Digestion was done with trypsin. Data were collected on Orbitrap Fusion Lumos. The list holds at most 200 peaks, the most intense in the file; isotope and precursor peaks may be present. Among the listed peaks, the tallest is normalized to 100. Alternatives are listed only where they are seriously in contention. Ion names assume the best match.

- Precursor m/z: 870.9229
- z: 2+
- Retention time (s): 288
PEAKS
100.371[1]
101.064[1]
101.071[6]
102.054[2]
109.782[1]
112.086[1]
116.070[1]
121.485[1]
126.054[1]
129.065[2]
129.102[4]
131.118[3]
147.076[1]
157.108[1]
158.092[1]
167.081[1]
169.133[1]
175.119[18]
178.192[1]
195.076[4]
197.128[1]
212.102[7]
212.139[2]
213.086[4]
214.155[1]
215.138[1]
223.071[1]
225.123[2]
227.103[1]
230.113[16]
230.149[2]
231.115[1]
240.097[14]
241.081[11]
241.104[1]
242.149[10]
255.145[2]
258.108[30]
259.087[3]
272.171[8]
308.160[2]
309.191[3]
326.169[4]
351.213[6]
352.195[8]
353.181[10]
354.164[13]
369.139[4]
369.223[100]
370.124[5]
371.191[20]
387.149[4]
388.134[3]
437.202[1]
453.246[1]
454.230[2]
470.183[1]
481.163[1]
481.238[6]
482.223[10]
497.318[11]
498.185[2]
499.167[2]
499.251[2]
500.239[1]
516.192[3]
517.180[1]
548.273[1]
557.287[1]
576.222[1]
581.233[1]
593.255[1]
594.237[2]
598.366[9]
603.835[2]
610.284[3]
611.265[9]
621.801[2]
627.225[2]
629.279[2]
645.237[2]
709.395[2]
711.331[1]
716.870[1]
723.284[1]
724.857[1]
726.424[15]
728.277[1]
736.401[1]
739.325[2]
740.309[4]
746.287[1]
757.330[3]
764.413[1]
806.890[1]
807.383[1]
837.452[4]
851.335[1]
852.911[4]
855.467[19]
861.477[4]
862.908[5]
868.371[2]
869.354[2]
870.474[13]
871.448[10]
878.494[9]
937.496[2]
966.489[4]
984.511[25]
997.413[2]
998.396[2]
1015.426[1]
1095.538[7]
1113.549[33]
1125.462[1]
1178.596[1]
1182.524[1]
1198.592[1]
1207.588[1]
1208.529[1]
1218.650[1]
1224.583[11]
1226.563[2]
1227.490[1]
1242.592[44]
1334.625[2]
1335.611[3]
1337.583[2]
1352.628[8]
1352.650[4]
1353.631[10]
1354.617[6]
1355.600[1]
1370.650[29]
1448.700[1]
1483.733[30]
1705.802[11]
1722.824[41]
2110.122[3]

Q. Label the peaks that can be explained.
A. 101.071: a1; 102.054: imm E; 112.086: imm R-NH3; 157.108: y1-H2O; 158.092: y1-NH3; 175.119: y1; 212.139: internal-TK-H2O; 214.155: internal-LQ-CO; 230.113: a2; 230.149: internal-TK; 231.115: a2 M+1; 240.097: b2-H2O; 241.081: b2-NH3; 241.104: b2-H2O M+1; 242.149: internal-LQ; 255.145: y2-NH3; 258.108: b2; 272.171: y2; 351.213: y3-H2O; 352.195: y3-NH3; 353.181: b3-H2O; 354.164: b3-NH3; 369.139: internal-QEE-H2O; 369.223: y3; 370.124: internal-EEE-H2O; 371.191: b3; 387.149: internal-QEE; 388.134: internal-EEE; 481.238: b4-H2O; 482.223: b4-NH3; 497.318: y4; 499.251: b4; 516.192: internal-QEEE; 517.180: internal-EEEE; 548.273: y9-H2O^2; 598.366: y5; 610.284: b5-H2O; 611.265: b5-NH3; 621.801: y10^2; 709.395: y6-NH3; 726.424: y6; 739.325: b6-H2O; 740.309: b6-NH3; 757.330: b6; 806.890: y13^2; 837.452: y7-H2O; 855.467: y7; 868.371: b7-H2O; 966.489: y8-H2O; 984.511: y8; 997.413: b8-H2O; 998.396: b8-NH3; 1015.426: b8; 1095.538: y9-H2O; 1113.549: y9; 1125.462: b9-H2O; 1224.583: y10-H2O; 1227.490: b10-NH3; 1242.592: y10; 1352.650: y11-H2O; 1353.631: y11-NH3; 1354.617: b11-H2O; 1355.600: b11-NH3; 1370.650: y11; 1483.733: y12

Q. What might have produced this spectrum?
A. {"QELQEEEEQTKPPR": "almost certain, 99%"}